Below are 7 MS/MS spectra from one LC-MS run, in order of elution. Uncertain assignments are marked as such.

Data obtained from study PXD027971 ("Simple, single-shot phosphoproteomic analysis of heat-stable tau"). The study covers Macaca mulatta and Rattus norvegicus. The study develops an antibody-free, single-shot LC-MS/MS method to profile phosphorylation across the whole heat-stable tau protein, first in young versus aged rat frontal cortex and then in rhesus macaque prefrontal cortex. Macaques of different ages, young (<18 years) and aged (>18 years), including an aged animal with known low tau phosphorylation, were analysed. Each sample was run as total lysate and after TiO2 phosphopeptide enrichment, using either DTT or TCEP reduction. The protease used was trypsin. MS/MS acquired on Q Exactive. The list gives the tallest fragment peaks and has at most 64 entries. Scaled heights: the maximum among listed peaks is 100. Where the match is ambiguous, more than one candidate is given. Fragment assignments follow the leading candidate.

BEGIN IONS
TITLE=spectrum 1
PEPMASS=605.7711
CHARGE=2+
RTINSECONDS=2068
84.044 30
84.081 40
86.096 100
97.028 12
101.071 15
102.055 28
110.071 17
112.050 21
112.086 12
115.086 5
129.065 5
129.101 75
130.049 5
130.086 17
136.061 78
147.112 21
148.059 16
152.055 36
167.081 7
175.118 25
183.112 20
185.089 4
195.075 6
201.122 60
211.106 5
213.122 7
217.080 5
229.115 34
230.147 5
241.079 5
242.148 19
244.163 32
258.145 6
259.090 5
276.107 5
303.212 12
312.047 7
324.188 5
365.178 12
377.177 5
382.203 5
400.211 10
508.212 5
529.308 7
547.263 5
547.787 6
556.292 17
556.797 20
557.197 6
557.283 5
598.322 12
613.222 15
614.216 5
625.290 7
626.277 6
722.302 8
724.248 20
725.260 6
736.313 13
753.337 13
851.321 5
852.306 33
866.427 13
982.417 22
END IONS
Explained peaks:
- y1, 147.11
- y2, 244.16
- y5, 613.22
- y8, 982.42
- b2, 229.12
- b5, 598.32
- y1-H2O, 129.10
- y1-NH3, 130.09
- y4-H3PO4, 400.21
- y6-NH3, 724.25
- y7-H2O, 851.32
- y7-NH3, 852.31
- b2-H2O, 211.11
- b3-H2O, 324.19
- a1, 102.06
- a2, 201.12
- imm E-H2O, 84.04
- imm K-NH3, 84.08
- imm L/I, 86.10
- imm Q, 101.07
What it could be:
  EVIQQDSS[+79.9663]PK: possible, 60%
  EVIQQDS[+79.9663]SPK: unlikely, 30%
Localization is not certain.

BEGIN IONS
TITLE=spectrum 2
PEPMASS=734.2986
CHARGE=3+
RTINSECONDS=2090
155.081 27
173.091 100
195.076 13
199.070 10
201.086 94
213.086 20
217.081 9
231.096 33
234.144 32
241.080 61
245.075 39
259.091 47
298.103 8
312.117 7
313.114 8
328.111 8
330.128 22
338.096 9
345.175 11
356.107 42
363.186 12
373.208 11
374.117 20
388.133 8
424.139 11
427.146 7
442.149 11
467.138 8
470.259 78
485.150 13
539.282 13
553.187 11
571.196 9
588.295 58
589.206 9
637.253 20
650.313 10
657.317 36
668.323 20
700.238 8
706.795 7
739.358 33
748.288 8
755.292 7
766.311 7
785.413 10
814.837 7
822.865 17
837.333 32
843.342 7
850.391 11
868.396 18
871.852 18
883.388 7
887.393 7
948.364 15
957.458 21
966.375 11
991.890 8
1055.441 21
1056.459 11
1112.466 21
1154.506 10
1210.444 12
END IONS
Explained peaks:
- y2, 234.14
- y3, 363.19
- y5, 588.30
- y6, 755.29
- y7, 883.39
- y9, 1055.44
- y10, 1154.51
- y12 2+, 706.80
- y14 2+, 814.84
- y15 2+, 843.34
- y16 2+, 871.85
- b2, 201.09
- b3, 330.13
- y3-H2O, 345.18
- y6-H3PO4, 657.32
- y7-H3PO4, 785.41
- y9-H3PO4, 957.46
- y16-H3PO4 2+, 822.87
- y17-H3PO4 2+, 887.39
- y18-H2O 2+, 991.89
- b3-H2O, 312.12
- a2, 173.09
- EEE internal, 388.13
What it could be:
  AEEEGGSEEEVGDKS[+79.9663]PQESK: confident, 99%
Calculated monoisotopic mass: 2199.8693 Da; Bond coverage: 13 of 19

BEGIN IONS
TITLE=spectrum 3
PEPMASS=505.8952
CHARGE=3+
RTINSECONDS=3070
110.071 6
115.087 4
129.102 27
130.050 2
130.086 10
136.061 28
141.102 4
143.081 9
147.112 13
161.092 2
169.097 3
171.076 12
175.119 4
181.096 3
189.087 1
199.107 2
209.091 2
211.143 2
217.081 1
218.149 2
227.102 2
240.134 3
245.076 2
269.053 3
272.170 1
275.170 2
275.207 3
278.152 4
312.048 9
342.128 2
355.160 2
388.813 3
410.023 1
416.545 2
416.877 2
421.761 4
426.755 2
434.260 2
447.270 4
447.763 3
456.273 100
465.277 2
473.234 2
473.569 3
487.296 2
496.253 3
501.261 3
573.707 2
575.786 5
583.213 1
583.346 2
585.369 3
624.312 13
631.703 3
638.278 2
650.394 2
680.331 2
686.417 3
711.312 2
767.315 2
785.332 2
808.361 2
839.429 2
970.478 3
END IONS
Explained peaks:
- y1, 147.11
- y2, 278.15
- y7, 711.31
- y8, 808.36
- y11 2+, 575.79
- y12 2+, 624.31
- y12 3+, 416.55
- b2, 269.05
- y1-H2O, 129.10
- y1-NH3, 130.09
- b2-H3PO4, 171.08
- parent-H3PO4 3+, 473.23
- y12 3+ isotope, 416.88
- parent-H3PO4 3+ isotope, 473.57
What it could be:
  ST[+79.9663]PVRSPGGSTMMK: possible, 60%
  S[+79.9663]TPVRSPGGSTMMK: unlikely, 30%
Localization is not certain.

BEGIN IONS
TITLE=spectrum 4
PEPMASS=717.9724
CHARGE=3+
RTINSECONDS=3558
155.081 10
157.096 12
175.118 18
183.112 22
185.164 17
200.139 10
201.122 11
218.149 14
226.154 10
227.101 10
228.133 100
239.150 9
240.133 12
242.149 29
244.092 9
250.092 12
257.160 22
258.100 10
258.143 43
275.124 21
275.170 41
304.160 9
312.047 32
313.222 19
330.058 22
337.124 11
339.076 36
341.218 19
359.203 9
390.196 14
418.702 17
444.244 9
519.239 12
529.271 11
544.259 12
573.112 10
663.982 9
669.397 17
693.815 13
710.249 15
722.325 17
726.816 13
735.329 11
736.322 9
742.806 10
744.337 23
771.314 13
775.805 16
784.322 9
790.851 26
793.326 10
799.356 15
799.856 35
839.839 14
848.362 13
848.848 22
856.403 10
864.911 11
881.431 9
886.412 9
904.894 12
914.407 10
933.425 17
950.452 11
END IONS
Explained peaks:
- y2, 275.17
- y3, 390.20
- y4, 519.24
- y7, 881.43
- b3, 228.13
- b4, 341.22
- y2-H2O, 257.16
- y2-NH3, 258.14
- y8-H3PO4, 950.45
- y9-H3PO4 2+, 544.26
- y12-H3PO4 2+, 742.81
- y13-H3PO4 2+, 793.33
- a3, 200.14
- a4, 313.22
What it could be:
  AGVIQTS[+79.9663]TEHS[+79.9663]FSKEDQK: possible, 60%
  AGVIQTST[+79.9663]EHS[+79.9663]FSKEDQK: unlikely, 30%
Localization is not certain.

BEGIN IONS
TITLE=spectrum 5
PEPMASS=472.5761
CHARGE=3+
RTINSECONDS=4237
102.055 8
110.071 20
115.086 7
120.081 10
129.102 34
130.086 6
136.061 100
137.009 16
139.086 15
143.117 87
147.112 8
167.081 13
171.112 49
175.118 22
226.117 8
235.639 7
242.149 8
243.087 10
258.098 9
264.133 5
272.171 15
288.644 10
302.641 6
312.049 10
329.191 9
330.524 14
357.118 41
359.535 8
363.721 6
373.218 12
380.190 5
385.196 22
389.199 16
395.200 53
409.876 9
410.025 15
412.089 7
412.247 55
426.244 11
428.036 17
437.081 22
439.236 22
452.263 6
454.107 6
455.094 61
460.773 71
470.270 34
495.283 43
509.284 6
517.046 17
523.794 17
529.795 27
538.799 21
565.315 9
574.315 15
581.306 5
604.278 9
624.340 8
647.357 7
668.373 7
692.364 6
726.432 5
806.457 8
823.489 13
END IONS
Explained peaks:
- y1, 175.12
- y2, 272.17
- y7, 726.43
- y7 2+, 363.72
- y8, 823.49
- y8 2+, 412.25
- y9 2+, 460.77
- b2, 171.11
- b3, 242.15
- y8-NH3, 806.46
- y9-NH3 2+, 452.26
- y10-H3PO4 2+, 495.28
- y11-H3PO4 2+, 538.80
- y12-H3PO4 2+, 574.32
- b12-H3PO4 2+, 523.79
- a2, 143.12
- PPGGA internal, 380.19
What it could be:
  GLASS[+79.9663]PPGGALRPR: confident, 98%
Calculated monoisotopic mass: 1414.7082 Da; Bond coverage: 7 of 13

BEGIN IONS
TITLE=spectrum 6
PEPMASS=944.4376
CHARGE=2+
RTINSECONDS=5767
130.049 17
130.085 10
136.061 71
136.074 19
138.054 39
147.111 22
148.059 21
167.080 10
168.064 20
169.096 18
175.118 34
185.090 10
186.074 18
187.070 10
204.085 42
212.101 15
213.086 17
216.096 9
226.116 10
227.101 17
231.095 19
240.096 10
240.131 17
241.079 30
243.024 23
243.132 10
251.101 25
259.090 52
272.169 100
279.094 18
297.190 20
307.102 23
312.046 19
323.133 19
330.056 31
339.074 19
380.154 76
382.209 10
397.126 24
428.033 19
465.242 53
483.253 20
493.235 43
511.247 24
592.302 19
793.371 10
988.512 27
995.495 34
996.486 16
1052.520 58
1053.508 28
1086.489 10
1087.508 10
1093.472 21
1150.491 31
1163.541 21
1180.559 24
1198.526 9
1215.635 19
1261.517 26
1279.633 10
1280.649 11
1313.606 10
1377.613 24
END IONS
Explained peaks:
- y1, 175.12
- y2, 272.17
- y9, 1093.47
- y10, 1150.49
- y12, 1377.61
- b2, 187.07
- b6, 511.25
- y9-H3PO4, 995.50
- y10-H3PO4, 1052.52
- y10-CH4SO, 1086.49
- y11-H3PO4, 1180.56
- y11-NH3, 1261.52
- y12-H3PO4, 1279.63
- b4-H2O, 323.13
- b5-H2O, 380.15
- b6-H2O, 493.24
- b7-H2O, 592.30
- a6, 483.25
- GPG internal, 212.10
- VQGP internal, 382.21
What it could be:
  EGPGGIVQGPPM[+15.9949]LEAS[+79.9663]PR: probable, 90%
Calculated monoisotopic mass: 1886.8598 Da; Bond coverage: 6 of 17

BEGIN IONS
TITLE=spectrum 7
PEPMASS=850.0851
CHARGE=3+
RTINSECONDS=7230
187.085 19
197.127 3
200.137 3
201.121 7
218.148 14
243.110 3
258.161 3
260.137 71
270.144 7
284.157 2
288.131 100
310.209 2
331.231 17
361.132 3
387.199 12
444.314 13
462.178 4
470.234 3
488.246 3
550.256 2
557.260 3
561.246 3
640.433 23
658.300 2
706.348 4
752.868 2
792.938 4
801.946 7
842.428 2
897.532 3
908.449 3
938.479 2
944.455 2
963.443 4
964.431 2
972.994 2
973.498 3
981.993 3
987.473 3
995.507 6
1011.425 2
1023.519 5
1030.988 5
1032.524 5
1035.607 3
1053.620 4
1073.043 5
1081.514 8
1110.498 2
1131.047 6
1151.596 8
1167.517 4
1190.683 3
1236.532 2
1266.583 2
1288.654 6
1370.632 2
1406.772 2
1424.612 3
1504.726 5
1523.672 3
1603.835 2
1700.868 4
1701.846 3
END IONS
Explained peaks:
- y2, 218.15
- y3, 331.23
- y4, 444.31
- y6, 640.43
- y9, 995.51
- y11, 1151.60
- y12, 1288.65
- y14, 1504.73
- y14 2+, 752.87
- y19 2+, 987.47
- y20 2+, 1030.99
- y21 2+, 1081.51
- y22 2+, 1131.05
- b2, 288.13
- b3, 387.20
- b4, 488.25
- y2-H2O, 200.14
- y2-NH3, 201.12
- y9-H3PO4, 897.53
- y11-H3PO4, 1053.62
- y12-H3PO4, 1190.68
- y16-H3PO4 2+, 801.95
- y19-H3PO4 2+, 938.48
- y20-H3PO4 2+, 981.99
- y21-H3PO4 2+, 1032.52
- b4-H2O, 470.23
- a2, 260.14
- PV internal, 197.13
- PVS internal, 284.16
- PVL internal, 310.21
- SSAD internal, 361.13
- PVSEH internal, 550.26
What it could be:
  TWVTSSADPVSEHGVSTS[+79.9663]PVLLAK: likely, 65%
  TWVTSSADPVSEHGVS[+79.9663]TSPVLLAK: unlikely, 25%
  TWVTSSADPVSEHGVST[+79.9663]SPVLLAK: unlikely, 10%
Localization is not certain.